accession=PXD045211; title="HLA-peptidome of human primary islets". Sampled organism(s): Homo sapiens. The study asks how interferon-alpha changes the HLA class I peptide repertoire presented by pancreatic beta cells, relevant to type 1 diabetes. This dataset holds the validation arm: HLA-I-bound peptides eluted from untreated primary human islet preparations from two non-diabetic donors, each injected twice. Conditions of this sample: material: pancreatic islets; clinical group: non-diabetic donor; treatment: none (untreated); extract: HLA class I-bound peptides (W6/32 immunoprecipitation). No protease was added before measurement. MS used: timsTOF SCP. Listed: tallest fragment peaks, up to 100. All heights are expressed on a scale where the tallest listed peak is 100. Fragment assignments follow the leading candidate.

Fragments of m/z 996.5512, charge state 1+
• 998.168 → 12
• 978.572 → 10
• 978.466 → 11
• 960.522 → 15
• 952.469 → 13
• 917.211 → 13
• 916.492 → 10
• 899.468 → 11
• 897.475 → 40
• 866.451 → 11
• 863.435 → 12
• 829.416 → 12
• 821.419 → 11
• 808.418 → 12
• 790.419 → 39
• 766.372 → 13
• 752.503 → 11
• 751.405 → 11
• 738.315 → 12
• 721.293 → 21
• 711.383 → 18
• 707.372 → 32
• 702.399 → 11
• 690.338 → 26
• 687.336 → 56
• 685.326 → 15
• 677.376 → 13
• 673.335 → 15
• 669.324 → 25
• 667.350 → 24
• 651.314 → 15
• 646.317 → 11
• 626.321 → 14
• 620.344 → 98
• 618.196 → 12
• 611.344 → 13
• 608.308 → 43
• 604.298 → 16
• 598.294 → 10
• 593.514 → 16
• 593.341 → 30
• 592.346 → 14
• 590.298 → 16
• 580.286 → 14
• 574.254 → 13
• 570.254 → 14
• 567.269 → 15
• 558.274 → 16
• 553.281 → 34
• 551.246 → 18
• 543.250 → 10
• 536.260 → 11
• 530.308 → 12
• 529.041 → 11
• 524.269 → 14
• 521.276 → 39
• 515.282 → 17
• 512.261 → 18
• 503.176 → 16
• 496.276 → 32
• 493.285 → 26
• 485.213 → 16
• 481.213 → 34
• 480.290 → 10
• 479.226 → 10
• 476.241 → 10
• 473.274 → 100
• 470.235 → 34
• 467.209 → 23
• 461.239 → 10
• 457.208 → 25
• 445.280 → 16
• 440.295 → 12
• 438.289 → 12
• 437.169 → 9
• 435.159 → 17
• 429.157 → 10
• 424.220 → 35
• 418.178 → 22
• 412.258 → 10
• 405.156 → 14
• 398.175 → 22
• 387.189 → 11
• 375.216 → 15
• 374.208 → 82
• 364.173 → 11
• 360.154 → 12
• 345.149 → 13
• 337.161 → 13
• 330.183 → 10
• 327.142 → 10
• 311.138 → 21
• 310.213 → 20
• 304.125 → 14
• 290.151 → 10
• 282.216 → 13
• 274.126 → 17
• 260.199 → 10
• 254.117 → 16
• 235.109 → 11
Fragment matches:
y5 524.269
y6 +Y 687.336
y8 +PI 897.475
b3 +VPI 310.213
b4 +Y 473.274
b5 +F 620.344
b6 +S 707.372
b7 +T 808.418
y6-18 669.324
b7-18 790.419
a3 282.216
a4 445.280
a5 592.346
int PIY 374.208
int YFS 398.175
int IYF 424.220
int PIYF 521.276
int PIYFS 608.308
int PIY 13C 375.216
Likeliest peptide: VPIYFSTGL
Estimated probability: 99%
Theoretical neutral mass: 995.5328 Da
Share of listed intensity explained: 37%
Bond coverage: 6 of 8
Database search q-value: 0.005
Source protein: Integrator complex subunit 11 (INTS11, Q5TA45)
Location: 263-271
Organism: Homo sapiens
Order taken from the database: P2-I3, G8-L9